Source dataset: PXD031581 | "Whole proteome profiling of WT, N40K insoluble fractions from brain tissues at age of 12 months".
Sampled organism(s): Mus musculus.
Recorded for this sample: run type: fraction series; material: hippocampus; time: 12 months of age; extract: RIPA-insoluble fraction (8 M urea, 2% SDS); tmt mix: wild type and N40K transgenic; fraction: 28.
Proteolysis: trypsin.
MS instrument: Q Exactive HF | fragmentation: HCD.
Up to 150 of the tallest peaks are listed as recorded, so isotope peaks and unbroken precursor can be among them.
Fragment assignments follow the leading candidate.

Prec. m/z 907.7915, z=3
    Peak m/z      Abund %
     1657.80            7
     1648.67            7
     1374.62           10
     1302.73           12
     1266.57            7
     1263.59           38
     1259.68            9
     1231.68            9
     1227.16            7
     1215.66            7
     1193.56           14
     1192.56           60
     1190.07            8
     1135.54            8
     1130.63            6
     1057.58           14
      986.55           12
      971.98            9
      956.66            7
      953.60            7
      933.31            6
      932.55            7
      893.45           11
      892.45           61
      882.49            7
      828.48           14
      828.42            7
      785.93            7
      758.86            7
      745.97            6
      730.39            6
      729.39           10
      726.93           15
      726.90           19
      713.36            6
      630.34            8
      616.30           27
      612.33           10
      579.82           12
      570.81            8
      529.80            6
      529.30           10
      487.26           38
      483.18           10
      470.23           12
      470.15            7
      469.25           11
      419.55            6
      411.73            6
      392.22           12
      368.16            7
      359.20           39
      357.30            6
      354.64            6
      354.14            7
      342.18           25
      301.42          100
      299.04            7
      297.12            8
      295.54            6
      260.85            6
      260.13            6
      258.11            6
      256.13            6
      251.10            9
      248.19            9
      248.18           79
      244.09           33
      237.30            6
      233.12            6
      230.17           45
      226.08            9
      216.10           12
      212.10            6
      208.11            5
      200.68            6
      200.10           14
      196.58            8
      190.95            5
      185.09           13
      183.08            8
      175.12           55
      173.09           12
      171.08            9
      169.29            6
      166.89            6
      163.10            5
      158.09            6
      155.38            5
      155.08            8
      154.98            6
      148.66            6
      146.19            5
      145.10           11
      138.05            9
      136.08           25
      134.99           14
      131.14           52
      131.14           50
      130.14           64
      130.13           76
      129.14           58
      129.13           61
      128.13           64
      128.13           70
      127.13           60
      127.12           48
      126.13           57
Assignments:
mz,ion
175.12,y1 +R
359.20,y3 +PS
487.26,y4 +Q
616.30,y5 +E
729.39,y6 +L
892.45,y7 +Y
1135.54,y10 +GAD
1192.56,y11 +G
1263.59,y12 +A
1190.07,y23++
828.48,b5
986.55,b7 +AS
1057.58,b8 +A
529.30,b8++
579.82,b9++ +T
1259.68,b10 +T
630.34,b10++
158.09,y1-NH3
342.18,y3-NH3
469.25,y4-H2O
470.23,y4-NH3
1374.62,y13-NH3
882.49,b6-NH3
570.81,b9-H2O++
1231.68,a10
145.10,int. AT-CO
155.08,int. AT-H2O
173.09,int. AT
185.09,int. PS
200.10,int. AQ
244.09,int. GAD
258.11,int. EQ
136.08,imm Y
230.17,whole tag
126.13,tag reporter
127.12,tag reporter
127.13,tag reporter
128.13,tag reporter
128.13,tag reporter
129.13,tag reporter
129.14,tag reporter
130.13,tag reporter
130.14,tag reporter
131.14,tag reporter
131.14,tag reporter
529.80,b8++ isotope
730.39,y6 isotope
893.45,y7 isotope
1193.56,y11 isotope
Candidate sequences:
1. [TMT6plex]-LREAEASATTAQAGGADYLEQPSR [99%]
Modified residues: a TMT 6/10/11-plex tag on the N-terminus
Molecular formula: C111[13C]4H186N33[15N]O42
Theoretical neutral mass: 2720.3568 Da
Precursor mass error: -1.5 ppm
Matched intensity: 69%
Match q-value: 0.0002